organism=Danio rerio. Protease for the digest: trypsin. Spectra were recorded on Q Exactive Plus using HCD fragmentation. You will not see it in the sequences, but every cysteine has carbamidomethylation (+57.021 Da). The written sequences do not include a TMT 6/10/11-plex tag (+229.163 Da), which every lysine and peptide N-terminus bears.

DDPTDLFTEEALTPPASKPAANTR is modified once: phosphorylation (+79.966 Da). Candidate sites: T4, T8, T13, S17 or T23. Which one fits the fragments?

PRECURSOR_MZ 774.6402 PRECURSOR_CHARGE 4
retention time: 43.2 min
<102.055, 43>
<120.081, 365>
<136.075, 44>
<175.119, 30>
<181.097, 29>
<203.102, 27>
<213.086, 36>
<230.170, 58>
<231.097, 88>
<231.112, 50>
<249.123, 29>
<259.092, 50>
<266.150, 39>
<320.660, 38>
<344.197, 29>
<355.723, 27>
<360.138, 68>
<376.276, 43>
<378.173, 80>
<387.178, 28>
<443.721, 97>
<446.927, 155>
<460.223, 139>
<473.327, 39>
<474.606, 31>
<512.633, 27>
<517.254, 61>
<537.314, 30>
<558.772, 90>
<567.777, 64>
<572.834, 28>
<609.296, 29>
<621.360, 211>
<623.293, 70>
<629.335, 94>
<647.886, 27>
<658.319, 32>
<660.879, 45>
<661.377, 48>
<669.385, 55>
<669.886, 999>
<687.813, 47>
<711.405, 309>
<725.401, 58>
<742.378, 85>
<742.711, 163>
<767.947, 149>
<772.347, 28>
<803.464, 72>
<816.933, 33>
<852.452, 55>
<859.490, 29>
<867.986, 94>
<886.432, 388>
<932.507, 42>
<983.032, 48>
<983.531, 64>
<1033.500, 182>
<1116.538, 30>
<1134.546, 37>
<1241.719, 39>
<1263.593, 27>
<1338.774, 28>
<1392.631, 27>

The evidence from y11³⁺ at 446.927, y10²⁺ at 621.360 and y11²⁺ at 669.886 fits T13 and not S17. y13²⁺ at 816.933, y14²⁺ at 852.452 and b8 at 1134.546 can be matched with the modification on T13, but not with it on T8. When tested against y14²⁺ at 852.452, b6 at 886.432 and b7 at 1033.500, the placement at T13 holds and the placement at T4 does not. The answer is T13, corresponding to DDPTDLFTEEALT(ph)PPASKPAANTR.

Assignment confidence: confident
Peak assignments: y1 175.12 | y6 629.34 | y8²⁺ 537.31 | y9²⁺ 572.83 | y10 1241.72 | y10²⁺ 621.36 | y11 1338.77 | y11²⁺ 669.89 | y11³⁺ 446.93 | y13²⁺ 816.93 | y14²⁺ 852.45 | b2 460.22 | b4 658.32 | b6 886.43 | b7 1033.50 | b8 1134.55 | b9 1263.59 | b10 1392.63 | y11-H2O²⁺ 660.88 | y11-NH3²⁺ 661.38 | y12-H3PO4²⁺ 711.41 | y13-H3PO4²⁺ 767.95 | y14-H3PO4²⁺ 803.46 | y15-H3PO4²⁺ 867.99 | y16-H3PO4²⁺ 932.51 | y17-H3PO4²⁺ 983.03 | b8-H2O 1116.54 | int TE-CO 203.10 | int DP 213.09 | int TE 231.10 | int FT-H2O 231.11 | int FT 249.12 | int EE 259.09 | int PPA 266.15 | int TEE 360.14 | imm. E 102.06 | imm. F 120.08 | whole tag 230.17 | y17-H3PO4²⁺+i 983.53